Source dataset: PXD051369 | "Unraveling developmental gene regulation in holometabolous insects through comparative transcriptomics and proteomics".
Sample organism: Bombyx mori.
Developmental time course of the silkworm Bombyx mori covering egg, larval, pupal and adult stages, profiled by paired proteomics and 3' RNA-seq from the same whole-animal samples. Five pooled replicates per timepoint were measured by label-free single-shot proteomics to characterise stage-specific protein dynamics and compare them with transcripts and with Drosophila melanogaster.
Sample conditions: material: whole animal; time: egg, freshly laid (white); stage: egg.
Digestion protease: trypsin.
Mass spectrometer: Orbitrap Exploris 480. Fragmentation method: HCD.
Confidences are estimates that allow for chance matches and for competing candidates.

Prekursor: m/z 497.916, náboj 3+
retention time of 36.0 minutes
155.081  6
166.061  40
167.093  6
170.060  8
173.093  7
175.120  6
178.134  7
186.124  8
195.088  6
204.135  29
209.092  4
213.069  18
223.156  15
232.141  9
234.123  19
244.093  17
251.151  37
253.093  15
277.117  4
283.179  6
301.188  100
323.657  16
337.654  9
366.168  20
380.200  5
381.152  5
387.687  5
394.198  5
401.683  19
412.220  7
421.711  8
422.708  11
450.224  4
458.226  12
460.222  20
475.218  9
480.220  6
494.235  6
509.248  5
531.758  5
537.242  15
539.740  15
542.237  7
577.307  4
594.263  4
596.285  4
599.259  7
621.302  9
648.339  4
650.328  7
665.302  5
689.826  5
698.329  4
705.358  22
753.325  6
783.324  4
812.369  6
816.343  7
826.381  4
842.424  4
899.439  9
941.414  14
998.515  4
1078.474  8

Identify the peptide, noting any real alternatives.
IHDQVGHGAFEPGK (prob. 0.99)

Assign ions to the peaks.
204.14 is y2+, 301.19 is y3+, 577.31 is y5+, 648.34 is y6+, 705.36 is y7+, 842.42 is y8+, 421.71 is y8++, 899.44 is y9+, 450.22 is y9++, 998.52 is y10+, 621.30 is y12++, 689.83 is y13++, 460.22 is y13+++, 251.15 is b2+, 494.24 is b4+, 650.33 is b6+, 394.20 is b7++, 422.71 is b8++, 458.23 is b9++, 531.76 is b10++, 596.29 is b11++, 186.12 is y2-H2O+, 283.18 is y3-H2O+, 412.22 is y4-H2O+, 223.16 is a2+, 155.08 is PG internal, 167.09 is GH-CO internal, 195.09 is GH internal, 244.09 is DQ internal, 253.09 is HD internal, 277.12 is FE internal, 381.15 is HDQ internal, 480.22 is HDQV internal